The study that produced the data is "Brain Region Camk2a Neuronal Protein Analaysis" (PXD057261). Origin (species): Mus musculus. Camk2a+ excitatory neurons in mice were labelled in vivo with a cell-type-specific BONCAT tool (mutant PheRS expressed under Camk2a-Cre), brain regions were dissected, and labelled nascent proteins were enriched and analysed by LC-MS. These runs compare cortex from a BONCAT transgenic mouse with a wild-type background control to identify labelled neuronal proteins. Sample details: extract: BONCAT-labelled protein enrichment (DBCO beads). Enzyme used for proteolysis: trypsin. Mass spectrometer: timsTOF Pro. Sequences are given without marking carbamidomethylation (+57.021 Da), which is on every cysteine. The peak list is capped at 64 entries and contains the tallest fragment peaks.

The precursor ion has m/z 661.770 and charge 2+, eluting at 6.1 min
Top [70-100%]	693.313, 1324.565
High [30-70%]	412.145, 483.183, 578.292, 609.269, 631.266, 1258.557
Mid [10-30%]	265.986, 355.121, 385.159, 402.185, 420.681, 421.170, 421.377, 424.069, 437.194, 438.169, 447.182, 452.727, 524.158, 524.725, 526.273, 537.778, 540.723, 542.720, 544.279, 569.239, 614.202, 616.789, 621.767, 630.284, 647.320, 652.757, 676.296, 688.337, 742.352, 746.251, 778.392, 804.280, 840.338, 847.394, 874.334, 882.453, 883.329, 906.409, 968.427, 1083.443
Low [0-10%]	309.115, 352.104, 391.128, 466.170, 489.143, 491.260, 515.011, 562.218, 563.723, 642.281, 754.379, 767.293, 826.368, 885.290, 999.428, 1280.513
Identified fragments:
491.260  y4
578.292  y5 +S
693.313  y6 +D
840.338  y7 +M(ox)
420.681  y7 2+
968.427  y9 +GA
1083.443  y10 +D
355.121  b3 +(pyro)-QQD
412.145  b4 +G
483.183  b5 +A
676.296  y6-NH3
847.394  y8-CH4SO
652.757  precursor-H2O 2+
391.128  int. DGAM(ox)
Likeliest peptide: (pyro)-QQDGAM(ox)DSSQTR
Reliability: 0.99
PTMs: cyclisation to pyroglutamate on the N-terminus and oxidation on M6 | Cleavages seen: 7 of 11 | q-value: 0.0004 | Protein: Calcium-transporting ATPase (Atp2b3, Q0VF55) | Order not fixed by the main ion series: Q1-Q2, S9-R12